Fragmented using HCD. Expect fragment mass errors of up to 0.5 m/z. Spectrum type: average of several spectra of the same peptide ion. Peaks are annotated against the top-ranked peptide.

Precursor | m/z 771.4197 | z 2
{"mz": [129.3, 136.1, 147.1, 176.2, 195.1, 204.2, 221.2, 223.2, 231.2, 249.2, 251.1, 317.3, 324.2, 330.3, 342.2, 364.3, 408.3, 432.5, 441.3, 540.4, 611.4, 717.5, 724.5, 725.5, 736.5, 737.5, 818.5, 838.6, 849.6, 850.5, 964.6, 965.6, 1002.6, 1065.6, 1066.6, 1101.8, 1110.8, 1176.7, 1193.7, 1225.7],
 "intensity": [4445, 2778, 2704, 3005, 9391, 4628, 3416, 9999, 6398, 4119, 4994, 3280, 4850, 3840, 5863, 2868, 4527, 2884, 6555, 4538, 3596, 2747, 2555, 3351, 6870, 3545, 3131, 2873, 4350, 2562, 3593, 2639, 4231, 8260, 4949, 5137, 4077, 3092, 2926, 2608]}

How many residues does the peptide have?
It has 15 residues.

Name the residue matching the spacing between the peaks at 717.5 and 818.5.
A difference of 101.0 is observed; it matches threonine (T), residue mass 101.0.

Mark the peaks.
147.1 y1, 204.2 y2, 317.3 y3, 432.5 y4, 717.5 y7, 818.5 y8, 1002.6 y10, 1101.8 y11, 195.1 b2, 342.2 b3, 441.3 b4, 540.4 b5, 611.4 b6, 724.5 b7, 1110.8 b11, 1225.7 b12, 324.2 b3-H2O

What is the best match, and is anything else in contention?
HGFVVAITGVEDIGK
Confidence: near certain, 99%

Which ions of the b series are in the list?
b2, b3, b4, b5, b6, b7, b11 and b12.

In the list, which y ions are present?
y1, y2, y3, y4, y7, y8, y10 and y11.